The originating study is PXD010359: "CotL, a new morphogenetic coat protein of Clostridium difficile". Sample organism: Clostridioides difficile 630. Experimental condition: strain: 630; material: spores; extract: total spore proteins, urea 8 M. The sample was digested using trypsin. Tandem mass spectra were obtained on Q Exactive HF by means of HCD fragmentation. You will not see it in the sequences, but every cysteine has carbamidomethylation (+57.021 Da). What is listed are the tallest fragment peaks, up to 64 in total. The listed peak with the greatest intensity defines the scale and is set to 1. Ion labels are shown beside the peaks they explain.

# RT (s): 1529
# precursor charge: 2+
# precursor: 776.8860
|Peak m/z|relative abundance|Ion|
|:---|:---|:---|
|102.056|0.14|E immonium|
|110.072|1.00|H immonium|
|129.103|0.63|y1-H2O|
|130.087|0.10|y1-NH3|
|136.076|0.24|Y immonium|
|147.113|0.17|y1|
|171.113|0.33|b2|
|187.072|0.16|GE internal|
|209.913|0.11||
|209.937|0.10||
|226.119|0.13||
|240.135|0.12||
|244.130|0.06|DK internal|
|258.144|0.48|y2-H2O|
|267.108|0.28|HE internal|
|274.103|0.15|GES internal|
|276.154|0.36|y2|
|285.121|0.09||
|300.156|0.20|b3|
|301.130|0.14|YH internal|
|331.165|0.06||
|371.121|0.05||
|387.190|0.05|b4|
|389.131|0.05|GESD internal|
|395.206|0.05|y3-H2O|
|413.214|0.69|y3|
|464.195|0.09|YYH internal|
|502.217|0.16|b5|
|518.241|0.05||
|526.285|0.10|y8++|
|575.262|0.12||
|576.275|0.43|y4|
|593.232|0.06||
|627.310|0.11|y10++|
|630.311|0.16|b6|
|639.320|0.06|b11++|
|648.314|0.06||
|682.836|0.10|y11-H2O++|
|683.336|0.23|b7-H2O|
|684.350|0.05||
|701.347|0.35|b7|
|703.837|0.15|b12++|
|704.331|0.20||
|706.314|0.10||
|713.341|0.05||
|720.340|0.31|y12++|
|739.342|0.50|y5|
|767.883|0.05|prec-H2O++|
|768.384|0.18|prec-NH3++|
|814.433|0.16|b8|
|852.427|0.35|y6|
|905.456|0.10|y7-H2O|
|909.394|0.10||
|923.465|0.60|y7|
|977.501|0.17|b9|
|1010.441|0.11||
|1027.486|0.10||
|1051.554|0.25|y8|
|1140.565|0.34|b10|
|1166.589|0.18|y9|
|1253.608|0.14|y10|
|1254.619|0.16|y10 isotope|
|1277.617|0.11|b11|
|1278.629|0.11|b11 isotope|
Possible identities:
* LGESDKAIYYHEK (99%)
Modified residues: none
Molecular formula: C70H105N17O23
Precursor mass error: +0.3 ppm
Intensity explained: 87%
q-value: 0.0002
Neutral mass: 1551.757 Da
Order not fixed by the main ion series: none